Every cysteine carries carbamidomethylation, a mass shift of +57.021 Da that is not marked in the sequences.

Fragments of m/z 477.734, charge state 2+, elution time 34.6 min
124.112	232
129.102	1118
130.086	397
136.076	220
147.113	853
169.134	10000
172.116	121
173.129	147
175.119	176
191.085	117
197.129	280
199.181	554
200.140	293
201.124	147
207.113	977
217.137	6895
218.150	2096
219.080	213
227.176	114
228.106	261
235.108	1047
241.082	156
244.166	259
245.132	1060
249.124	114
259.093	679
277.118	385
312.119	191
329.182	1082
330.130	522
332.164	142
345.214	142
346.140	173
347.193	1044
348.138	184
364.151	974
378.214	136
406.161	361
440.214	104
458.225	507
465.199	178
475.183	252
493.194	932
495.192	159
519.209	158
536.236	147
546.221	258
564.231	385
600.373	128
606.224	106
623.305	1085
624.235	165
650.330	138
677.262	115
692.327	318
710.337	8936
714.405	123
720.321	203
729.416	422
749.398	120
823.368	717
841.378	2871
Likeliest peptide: LMSFEEAK
Estimated confidence: very high
Alternative assignments: none close
Monoisotopic mass: 953.4528 Da; Share of listed intensity explained: 70%; Source protein: Peptidyl-prolyl cis-trans isomerase (SMUL_2042, A0AA86APA5); Protein positions: 259-266; Observed mass: 953.453 Da
Annotated peaks: 147.113 = y1 +K; 218.150 = y2 +A; 347.193 = y3 +E; 623.305 = y5 +FE; 710.337 = y6 +S; 841.378 = y7 +M; 245.132 = b2 +LM; 332.164 = b3 +S; 129.102 = y1-H2O; 130.086 = y1-NH3; 200.140 = y2-H2O; 201.124 = y2-NH3; 329.182 = y3-H2O; 458.225 = y4-H2O; 692.327 = y6-H2O; 823.368 = y7-H2O; 217.137 = a2; 191.085 = int(MS-CO); 207.113 = int(SF-CO); 219.080 = int(MS); 235.108 = int(SF); 241.082 = int(EE-H2O); 249.124 = int(FE-CO); 259.093 = int(EE); 277.118 = int(FE); 312.119 = int(EEA-H2O); 330.130 = int(EEA); 346.140 = int(SFE-H2O); 364.151 = int(SFE); 406.161 = int(FEE); 493.194 = int(SFEE); 495.192 = int(MSFE)

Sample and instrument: Organisms in this study: Sulfurospirillum multivorans and Sulfurospirillum cavolei NBRC 109482. Enzyme: trypsin. MS2 spectra: HCD, acquired on Orbitrap Fusion.